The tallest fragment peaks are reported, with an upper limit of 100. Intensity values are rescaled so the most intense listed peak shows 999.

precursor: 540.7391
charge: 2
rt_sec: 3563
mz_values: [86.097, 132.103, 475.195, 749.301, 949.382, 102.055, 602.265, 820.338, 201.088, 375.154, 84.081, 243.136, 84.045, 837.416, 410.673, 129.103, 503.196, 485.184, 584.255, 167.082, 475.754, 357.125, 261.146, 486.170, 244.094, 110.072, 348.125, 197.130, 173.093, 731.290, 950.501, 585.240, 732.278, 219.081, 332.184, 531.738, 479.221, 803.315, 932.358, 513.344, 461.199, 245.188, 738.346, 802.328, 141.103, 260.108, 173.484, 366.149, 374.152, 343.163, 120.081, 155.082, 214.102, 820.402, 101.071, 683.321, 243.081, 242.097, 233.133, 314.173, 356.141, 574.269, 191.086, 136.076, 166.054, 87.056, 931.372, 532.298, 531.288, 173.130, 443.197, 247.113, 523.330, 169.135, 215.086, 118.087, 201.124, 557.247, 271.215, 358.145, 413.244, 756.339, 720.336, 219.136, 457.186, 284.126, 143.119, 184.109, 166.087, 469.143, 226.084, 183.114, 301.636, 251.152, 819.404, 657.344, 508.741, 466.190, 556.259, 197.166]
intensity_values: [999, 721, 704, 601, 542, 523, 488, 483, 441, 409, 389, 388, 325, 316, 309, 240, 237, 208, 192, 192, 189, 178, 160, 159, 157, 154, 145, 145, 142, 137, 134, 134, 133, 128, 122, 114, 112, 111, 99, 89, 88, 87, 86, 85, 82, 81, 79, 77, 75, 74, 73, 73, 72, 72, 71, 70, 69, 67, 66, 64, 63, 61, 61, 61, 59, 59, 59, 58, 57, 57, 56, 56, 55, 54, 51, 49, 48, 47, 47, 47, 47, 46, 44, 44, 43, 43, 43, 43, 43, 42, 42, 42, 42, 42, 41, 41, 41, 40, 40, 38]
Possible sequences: {"QMNEVM[+15.9949]AEL": 0.99}
Modified residues: oxidation on M6 | Molecular formula: C43H73N11O17S2 | Theoretical neutral mass: 1079.4627 Da | Precursor mass error: +0.8 ppm | Explained intensity: 62% | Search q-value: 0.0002 | Taxon: Homo sapiens | Residues the ladder does not order: Q1-M2
Ion assignments: 132.103 -> y1, 261.146 -> y2, 332.184 -> y3, 479.221 -> y4, 260.108 -> b2, 374.152 -> b3, 503.196 -> b4, 602.265 -> b5, 749.301 -> b6, 820.338 -> b7, 949.382 -> b8, 243.136 -> y2-H2O, 314.173 -> y3-H2O, 242.097 -> b2-H2O, 243.081 -> b2-NH3, 356.141 -> b3-H2O, 357.125 -> b3-NH3, 485.184 -> b4-H2O, 486.170 -> b4-NH3, 584.255 -> b5-H2O, 585.240 -> b5-NH3, 731.290 -> b6-H2O, 732.278 -> b6-NH3, 756.339 -> b7-CH4SO, 802.328 -> b7-H2O, 803.315 -> b7-NH3, 931.372 -> b8-H2O, 932.358 -> b8-NH3, 101.071 -> a1, 574.269 -> a5, 508.741 -> precursor-CH4SO^2, 531.738 -> precursor-H2O^2, 173.093 -> int AE-CO, 191.086 -> int M[+15.9949]A-CO, 201.088 -> int AE, 219.081 -> int M[+15.9949]A, 226.084 -> int NE-H2O, 244.094 -> int NE, 247.113 -> int VM[+15.9949], 343.163 -> int NEV, 348.125 -> int M[+15.9949]AE, 84.045 -> immonium E-H2O, 86.097 -> immonium L/I, 87.056 -> immonium N, 102.055 -> immonium E

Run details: Source organism: Homo sapiens. The study characterises the HLA class I immunopeptidome of an Ewing sarcoma cell line expressing HLA-A*02:01 to find presented epitopes of the tumour-associated antigen LOXHD1. Cells were analysed before and after interferon gamma exposure, and the eluted peptides were fractionated into pools before LC-MS. Undigested sample; no protease applied. Fragmentation by HCD; spectra measured on Orbitrap Fusion.